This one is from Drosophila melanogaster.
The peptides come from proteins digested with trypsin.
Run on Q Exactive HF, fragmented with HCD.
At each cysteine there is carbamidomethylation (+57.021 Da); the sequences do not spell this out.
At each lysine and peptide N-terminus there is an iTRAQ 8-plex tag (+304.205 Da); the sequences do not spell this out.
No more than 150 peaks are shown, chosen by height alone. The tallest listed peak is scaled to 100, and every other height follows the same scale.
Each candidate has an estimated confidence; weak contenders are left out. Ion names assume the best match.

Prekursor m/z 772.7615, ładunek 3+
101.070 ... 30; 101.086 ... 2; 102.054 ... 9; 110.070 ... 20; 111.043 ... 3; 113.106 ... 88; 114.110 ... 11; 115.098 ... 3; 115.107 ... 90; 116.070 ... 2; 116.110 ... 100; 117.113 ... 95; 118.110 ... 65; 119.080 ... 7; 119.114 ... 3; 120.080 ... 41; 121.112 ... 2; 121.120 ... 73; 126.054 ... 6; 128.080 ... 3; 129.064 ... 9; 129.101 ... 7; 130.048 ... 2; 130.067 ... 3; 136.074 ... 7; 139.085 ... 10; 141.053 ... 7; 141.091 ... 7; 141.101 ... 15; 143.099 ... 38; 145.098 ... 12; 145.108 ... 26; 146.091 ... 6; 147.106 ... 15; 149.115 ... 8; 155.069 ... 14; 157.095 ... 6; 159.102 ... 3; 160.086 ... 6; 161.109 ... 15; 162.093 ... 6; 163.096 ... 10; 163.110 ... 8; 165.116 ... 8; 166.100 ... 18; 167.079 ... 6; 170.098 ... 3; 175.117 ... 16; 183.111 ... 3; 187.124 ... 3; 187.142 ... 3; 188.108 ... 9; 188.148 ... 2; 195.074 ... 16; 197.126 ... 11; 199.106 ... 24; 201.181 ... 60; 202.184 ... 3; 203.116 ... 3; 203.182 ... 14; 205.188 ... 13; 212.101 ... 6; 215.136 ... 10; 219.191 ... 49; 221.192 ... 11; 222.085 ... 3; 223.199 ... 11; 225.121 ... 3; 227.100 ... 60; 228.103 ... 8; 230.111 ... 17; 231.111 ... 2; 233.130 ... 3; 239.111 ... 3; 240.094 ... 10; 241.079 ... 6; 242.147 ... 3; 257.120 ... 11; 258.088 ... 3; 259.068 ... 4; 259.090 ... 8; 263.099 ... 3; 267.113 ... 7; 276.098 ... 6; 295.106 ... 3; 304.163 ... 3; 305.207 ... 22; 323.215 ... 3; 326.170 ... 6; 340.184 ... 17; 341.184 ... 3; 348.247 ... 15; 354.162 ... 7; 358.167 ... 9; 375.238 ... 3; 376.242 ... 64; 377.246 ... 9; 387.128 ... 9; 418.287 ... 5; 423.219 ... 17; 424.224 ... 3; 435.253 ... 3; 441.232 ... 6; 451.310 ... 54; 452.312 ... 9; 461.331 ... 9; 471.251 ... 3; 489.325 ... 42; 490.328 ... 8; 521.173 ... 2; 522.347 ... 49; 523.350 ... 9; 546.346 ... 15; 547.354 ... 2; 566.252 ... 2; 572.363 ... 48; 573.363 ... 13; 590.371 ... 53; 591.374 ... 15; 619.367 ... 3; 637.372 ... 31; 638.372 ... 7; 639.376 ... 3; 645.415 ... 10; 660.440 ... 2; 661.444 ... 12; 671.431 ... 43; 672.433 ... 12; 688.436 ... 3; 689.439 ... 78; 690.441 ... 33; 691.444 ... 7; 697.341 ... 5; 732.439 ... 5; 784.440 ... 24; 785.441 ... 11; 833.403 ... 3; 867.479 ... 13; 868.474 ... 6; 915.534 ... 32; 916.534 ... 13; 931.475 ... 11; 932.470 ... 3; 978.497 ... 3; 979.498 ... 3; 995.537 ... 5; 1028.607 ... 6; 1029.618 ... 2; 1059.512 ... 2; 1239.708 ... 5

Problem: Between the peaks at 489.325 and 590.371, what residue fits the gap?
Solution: The spacing comes out at 101.046. That corresponds to threonine (T), residue mass 101.048.

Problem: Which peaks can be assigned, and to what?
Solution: y(1) = 451.310; y(2) = 522.347; y(3) = 637.372; y(4) = 784.440; y(5) = 931.475; b(1) = 376.242; b(2) = 489.325; b(3) = 590.371; b(4) = 689.439; b(6) = 915.534; b(7) = 1028.607; y(3)-18 = 619.367; y(5)-64 = 867.479; y(6)-64 = 995.537; b(3)-18 = 572.363; b(4)-18 = 671.431; b(9)-18 = 1239.708; a(1) = 348.247; a(2) = 461.331; a(4) = 661.444; int PEL = 340.184; int TQQ = 358.167; int LTQQ = 471.251; int PELTQQ = 697.341; immonium Q = 101.070; immonium E = 102.054; intact tag = 305.207; reporter = 113.106; reporter = 114.110; reporter = 115.107; reporter = 116.110; reporter = 117.113; reporter = 118.110; reporter = 119.114; reporter = 121.112; reporter = 121.120; b(1) isotope = 377.246; y(1) isotope = 452.312; b(2) isotope = 490.328; y(2) isotope = 523.350; b(3)-18 isotope = 573.363; b(3) isotope = 591.374; y(3) isotope = 638.372; y(3) 2nd isotope = 639.376; b(4)-18 isotope = 672.433; b(4) isotope = 690.441; b(4) 2nd isotope = 691.444; y(4) isotope = 785.441; y(5)-64 isotope = 868.474; b(6) isotope = 916.534; y(5) isotope = 932.470; b(7) isotope = 1029.618

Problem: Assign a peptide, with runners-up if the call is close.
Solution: ALTVPELTQQM[Oxidation]FDAK, probability 99%